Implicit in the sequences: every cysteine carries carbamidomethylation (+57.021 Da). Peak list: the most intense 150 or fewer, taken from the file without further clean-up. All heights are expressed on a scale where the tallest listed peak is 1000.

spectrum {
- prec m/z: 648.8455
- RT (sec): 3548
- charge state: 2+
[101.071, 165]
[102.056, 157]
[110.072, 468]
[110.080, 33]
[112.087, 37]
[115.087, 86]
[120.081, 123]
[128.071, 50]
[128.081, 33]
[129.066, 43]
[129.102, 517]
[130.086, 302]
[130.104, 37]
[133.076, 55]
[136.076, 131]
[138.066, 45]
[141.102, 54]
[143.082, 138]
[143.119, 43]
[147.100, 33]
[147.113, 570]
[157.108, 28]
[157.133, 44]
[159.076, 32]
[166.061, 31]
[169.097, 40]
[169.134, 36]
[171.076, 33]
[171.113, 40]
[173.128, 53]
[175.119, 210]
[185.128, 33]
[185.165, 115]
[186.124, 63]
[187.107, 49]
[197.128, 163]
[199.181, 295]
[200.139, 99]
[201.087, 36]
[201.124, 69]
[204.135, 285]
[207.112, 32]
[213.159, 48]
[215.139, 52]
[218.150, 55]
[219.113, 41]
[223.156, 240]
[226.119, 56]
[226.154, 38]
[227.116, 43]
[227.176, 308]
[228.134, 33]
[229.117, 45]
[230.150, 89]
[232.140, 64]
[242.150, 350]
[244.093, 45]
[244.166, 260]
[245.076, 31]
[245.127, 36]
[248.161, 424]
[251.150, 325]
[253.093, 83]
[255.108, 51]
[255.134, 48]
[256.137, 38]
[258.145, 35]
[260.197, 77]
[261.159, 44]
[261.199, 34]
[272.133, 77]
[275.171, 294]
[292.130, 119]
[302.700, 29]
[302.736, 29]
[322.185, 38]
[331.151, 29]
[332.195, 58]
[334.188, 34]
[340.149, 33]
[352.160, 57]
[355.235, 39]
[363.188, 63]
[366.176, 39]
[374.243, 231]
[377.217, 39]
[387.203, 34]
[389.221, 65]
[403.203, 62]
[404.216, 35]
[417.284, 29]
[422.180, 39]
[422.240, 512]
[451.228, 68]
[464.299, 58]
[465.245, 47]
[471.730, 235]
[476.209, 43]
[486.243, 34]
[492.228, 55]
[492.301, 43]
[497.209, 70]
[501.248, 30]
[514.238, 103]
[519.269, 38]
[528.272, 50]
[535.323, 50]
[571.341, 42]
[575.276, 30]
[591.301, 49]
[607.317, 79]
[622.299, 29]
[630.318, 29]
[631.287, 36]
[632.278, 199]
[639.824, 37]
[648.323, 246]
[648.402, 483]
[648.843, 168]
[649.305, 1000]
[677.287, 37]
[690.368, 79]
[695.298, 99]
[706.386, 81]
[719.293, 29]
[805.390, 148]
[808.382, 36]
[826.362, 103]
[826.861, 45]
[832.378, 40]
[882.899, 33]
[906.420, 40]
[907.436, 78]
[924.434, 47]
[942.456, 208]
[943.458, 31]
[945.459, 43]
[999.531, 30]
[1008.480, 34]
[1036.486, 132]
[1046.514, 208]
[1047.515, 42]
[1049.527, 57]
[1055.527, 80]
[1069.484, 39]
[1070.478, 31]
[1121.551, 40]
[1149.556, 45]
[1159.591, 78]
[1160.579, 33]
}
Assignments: 147.113: y1 +K, 248.161: y2 +T, 363.188: y3 +D, 492.228: y4 +E, 591.301: y5 +V, 690.368: y6 +V, 805.390: y7 +D, 403.203: y7++, 942.456: y8 +H, 471.730: y8++, 1055.527: y9 +L, 528.272: y9++, 143.082: b2 +AA, 242.150: b3 +V, 355.235: b4 +L, 607.317: b6 +HD, 706.386: b7 +V, 1049.527: b10 +VED, 129.102: y1-H2O, 130.086: y1-NH3, 230.150: y2-H2O, 924.434: y8-H2O, 519.269: y9-H2O++, 115.087: a2, 648.843: prec++, 352.160: int HDV, 366.176: int LHD, 451.228: int HDVV, 465.245: int VLHD, 102.056: imm E, 110.072: imm H, 130.104: y1-H2O 13C, 943.458: y8 13C
Best hit: AAVLHDVVEDTK - very high
Formula: C56H93N15O20 | Theoretical neutral mass: 1295.6721 Da | Error: +3.3 ppm | Backbone bonds with an ion: 10 of 11 | Taxon: Caenorhabditis elegans | Observed mass: 1295.676 Da | Specificity: one end was not made by the enzyme | Residues whose order the peaks leave open: none

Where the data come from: Species in the dataset: Caenorhabditis elegans and Homo sapiens. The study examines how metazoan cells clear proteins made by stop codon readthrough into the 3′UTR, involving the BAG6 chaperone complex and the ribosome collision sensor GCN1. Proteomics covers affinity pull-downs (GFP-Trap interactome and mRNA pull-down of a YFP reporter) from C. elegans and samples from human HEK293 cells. Proteolytic enzyme: trypsin. Acquired on Q Exactive HF with HCD.